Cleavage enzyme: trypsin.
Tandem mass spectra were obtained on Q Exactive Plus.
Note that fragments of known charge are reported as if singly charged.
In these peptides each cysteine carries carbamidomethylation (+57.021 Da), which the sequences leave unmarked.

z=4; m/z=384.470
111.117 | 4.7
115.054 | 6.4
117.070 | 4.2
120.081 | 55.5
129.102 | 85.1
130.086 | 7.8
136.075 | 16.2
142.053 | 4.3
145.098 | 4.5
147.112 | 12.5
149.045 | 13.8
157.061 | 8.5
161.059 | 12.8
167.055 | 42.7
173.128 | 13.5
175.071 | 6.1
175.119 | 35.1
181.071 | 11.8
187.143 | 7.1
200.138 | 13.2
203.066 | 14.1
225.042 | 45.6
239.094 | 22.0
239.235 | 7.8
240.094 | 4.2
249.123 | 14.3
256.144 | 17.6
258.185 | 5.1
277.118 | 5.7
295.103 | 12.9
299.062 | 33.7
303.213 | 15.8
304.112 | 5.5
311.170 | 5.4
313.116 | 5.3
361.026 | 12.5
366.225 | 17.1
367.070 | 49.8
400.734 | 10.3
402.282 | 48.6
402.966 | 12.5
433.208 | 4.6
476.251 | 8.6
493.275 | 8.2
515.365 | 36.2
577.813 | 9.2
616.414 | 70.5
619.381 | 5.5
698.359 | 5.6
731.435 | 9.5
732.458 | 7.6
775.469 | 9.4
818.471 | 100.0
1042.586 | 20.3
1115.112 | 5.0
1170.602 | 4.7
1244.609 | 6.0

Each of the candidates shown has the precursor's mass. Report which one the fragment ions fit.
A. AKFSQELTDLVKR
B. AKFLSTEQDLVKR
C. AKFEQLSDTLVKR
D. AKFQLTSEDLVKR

AKFEQLSDTLVKR, option C.

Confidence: 99%
Peaks accounted for: 120.081 (immonium F), 175.071 (internal SD-CO), 175.119 (y1), 200.138 (b2), 203.066 (internal SD), 249.123 (internal FE-CO), 258.185 (y4 2+), 277.118 (internal FE), 303.213 (y2), 304.112 (internal SDT), 366.225 (y6 2+), 400.734 (y7-H2O 2+), 402.282 (y3), 476.251 (b4), 515.365 (y4), 616.414 (y5), 731.435 (y6), 818.471 (y7), 1042.586 (y9-NH3)